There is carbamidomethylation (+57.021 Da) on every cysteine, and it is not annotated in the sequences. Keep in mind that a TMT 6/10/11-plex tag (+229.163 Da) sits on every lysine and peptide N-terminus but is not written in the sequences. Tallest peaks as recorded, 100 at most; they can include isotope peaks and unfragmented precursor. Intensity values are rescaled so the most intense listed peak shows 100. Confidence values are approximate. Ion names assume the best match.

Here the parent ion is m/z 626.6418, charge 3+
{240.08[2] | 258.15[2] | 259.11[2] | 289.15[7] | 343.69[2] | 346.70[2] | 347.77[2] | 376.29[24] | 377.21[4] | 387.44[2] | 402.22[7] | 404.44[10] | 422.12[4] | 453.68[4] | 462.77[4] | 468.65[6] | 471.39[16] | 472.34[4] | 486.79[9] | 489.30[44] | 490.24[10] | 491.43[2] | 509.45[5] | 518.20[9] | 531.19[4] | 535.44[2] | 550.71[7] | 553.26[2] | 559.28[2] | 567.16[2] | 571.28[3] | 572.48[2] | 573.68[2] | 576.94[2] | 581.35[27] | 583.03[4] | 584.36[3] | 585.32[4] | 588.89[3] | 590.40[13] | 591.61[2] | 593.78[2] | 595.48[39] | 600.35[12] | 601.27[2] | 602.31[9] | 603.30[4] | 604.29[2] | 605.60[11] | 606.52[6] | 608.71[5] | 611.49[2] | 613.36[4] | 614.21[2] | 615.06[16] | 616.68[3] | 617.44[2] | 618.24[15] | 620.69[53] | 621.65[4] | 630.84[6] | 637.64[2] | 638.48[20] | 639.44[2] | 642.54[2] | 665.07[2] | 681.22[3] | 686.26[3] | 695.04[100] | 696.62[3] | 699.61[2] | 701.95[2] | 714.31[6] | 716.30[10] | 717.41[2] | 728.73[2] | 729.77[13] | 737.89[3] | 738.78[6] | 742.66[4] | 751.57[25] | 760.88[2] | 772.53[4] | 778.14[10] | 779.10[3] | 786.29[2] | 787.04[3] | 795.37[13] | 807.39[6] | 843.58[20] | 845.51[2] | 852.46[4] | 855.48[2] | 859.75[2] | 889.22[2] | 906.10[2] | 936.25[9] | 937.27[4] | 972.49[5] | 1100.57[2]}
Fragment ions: 289.15 is y2 +NR, 402.22 is y3 +I, 531.19 is y4 +E, 618.24 is y5 +S, 778.14 is y6 +C, 453.68 is y7(2+) +Q, 518.20 is y8(2+) +E, 714.31 is b4, 972.49 is b6 +EE, 486.79 is b6(2+), 1100.57 is b7 +Q, 795.37 is b11(2+), 600.35 is y5-H2O, 695.04 is y11-H2O(2+), 729.77 is b10-H2O(2+), 843.58 is b5 or b12-H2O(2+), 620.69 is parent-H2O(3+), 779.10 is y6 13C
What it could be: {"IEELEEQCSEINR": "almost certain, 98%"}
Chemical formula: C74[13C]4H129N20[15N]O30S | Explained intensity: 38% | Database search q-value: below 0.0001 | From protein: Homer protein homolog 2 (Homer2, Q9QWW1) | Protein's organism: Mus musculus | Neutral mass: 1876.904 Da | Order not shown by the fragments: I1-L4, N12-R13

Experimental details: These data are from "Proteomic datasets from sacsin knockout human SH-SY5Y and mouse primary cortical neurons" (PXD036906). Derived from Mus musculus. The digesting enzyme was trypsin. Fragmentation type: CID. Fragment tolerance: 0.5 m/z.